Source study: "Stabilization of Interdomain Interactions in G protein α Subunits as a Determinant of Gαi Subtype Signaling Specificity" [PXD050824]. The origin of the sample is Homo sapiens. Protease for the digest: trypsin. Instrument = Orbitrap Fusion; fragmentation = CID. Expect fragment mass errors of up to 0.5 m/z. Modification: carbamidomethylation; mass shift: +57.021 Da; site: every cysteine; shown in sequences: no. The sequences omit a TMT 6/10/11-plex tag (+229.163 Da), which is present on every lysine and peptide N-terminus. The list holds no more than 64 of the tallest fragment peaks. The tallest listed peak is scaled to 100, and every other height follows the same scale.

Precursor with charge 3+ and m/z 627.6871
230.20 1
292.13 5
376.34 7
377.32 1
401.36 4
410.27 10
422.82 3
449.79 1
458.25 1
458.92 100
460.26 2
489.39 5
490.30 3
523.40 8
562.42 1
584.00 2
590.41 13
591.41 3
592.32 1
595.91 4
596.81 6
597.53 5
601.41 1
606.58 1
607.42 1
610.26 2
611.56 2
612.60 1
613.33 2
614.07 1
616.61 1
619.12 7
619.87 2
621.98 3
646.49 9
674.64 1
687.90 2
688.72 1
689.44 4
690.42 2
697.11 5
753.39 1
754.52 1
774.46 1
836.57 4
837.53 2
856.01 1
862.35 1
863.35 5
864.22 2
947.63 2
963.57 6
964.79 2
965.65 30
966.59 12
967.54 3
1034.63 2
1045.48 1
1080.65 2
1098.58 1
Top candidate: RTNAEN[Deamidated]EFVTIK
Probability correct: 0.98
Mods: deamidation on N6
Chemical formula: C77[13C]8H139N19[15N]2O26
Matched intensity: 67%
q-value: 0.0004
Taxon: Homo sapiens
Residues the ladder does not order: R1-E5, F8-V9
Interpreted peaks:
230.20 1 ?
292.13 5 ?
376.34 7 y(1)
377.32 1 y(1) isotope
401.36 4 b(5)++
410.27 10 ?
422.82 3 ?
449.79 1 ?
458.25 1 ?
458.92 100 b(6)++
460.26 2 ?
489.39 5 y(2)
490.30 3 ?
523.40 8 b(7)++
562.42 1 ?
584.00 2 ?
590.41 13 y(3)
591.41 3 y(3) isotope
592.32 1 ?
595.91 4 ?
596.81 6 ?
597.53 5 ?
601.41 1 ?
606.58 1 ?
607.42 1 ?
610.26 2 ?
611.56 2 ?
612.60 1 ?
613.33 2 ?
614.07 1 ?
616.61 1 ?
619.12 7 ?
619.87 2 ?
621.98 3 ?
646.49 9 b(9)++
674.64 1 ?
687.90 2 b(10)-H2O++
688.72 1 ?
689.44 4 ?
690.42 2 ?
697.11 5 b(10)++
753.39 1 ?
754.52 1 ?
774.46 1 ?
836.57 4 y(5)
837.53 2 y(5) isotope
856.01 1 ?
862.35 1 ?
863.35 5 ?
864.22 2 ?
947.63 2 y(6)-H2O
963.57 6 ?
964.79 2 ?
965.65 30 y(6)
966.59 12 y(6) isotope
967.54 3 ?
1034.63 2 ?
1045.48 1 ?
1080.65 2 y(7)
1098.58 1 ?